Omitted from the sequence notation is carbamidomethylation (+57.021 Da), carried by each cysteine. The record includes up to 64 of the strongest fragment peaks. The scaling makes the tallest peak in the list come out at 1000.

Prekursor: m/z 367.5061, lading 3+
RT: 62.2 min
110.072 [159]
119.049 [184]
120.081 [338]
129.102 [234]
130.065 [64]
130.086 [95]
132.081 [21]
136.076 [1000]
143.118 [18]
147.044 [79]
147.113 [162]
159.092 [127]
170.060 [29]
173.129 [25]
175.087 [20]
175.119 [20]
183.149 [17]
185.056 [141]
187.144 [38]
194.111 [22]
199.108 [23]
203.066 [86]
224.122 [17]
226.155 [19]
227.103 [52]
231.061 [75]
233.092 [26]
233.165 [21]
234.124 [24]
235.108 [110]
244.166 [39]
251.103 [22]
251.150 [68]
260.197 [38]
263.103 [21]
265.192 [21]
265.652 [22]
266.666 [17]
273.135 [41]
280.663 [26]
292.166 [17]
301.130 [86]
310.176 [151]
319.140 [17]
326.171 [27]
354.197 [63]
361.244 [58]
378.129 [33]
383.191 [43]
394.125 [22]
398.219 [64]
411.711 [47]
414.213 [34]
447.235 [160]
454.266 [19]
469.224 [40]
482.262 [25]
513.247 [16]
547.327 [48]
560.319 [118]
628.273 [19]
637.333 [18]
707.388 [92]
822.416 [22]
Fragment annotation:
110.072,immonium H
120.081,immonium F
129.102,y1-H2O
130.086,y1-NH3
136.076,immonium Y
147.113,y1
203.066,internal DD-CO
224.122,y3++
231.061,internal DD
235.108,internal DF-CO
251.103,a2
251.150,internal LH
263.103,internal DF
273.135,internal HY-CO
280.663,y4++
292.166,y2-H2O
301.130,internal HY
310.176,y2
354.197,y5++
378.129,internal DDF
394.125,b3
398.219,internal FLH
411.711,y6++
414.213,internal LHY
447.235,y3
469.224,y7++
513.247,internal DFLH
560.319,y4
707.388,y5
822.416,y6
Likeliest peptide: YDDFLHYK, very high
Chemical formula: C53H69N11O15
Theoretical neutral mass: 1099.4975 Da
Explained intensity: 71%
Bonds covered: 7 of 7
Protein: Dipeptidyl peptidase 1 (CTSC, P53634)
Protein's organism: Homo sapiens
Measured neutral mass: 1099.496 Da
Residues the ladder does not order: none

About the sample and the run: Organism(s): Homo sapiens. Sample details: material: saliva; clinical group: healthy; fraction: 8. Fragmentation | HCD.